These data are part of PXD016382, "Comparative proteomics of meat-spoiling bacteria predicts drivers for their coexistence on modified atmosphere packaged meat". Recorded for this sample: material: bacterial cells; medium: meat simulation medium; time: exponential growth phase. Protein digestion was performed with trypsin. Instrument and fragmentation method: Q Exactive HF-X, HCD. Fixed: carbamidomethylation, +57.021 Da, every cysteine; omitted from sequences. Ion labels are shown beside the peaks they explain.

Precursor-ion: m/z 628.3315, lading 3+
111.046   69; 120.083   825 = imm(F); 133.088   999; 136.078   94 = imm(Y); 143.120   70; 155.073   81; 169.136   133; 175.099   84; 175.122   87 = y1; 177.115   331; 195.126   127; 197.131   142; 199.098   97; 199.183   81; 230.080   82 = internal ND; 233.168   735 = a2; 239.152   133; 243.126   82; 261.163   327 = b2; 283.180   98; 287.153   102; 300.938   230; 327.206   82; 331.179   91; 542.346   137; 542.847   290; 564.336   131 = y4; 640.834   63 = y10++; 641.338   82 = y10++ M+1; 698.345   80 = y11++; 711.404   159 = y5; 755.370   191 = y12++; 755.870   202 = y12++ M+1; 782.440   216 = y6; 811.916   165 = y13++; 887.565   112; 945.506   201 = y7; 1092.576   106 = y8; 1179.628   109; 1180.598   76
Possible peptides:
#1 FLINDTSFYAFFNKR: confident, 99%
PTMs: none
Molecular formula: C91H127N21O23
Monoisotopic mass: 1881.9414 Da
Intensity explained: 50%
Backbone bonds with an ion: 10 of 14
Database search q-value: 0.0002
Organism: Brochothrix thermosphacta
Neutral mass: 1881.973 Da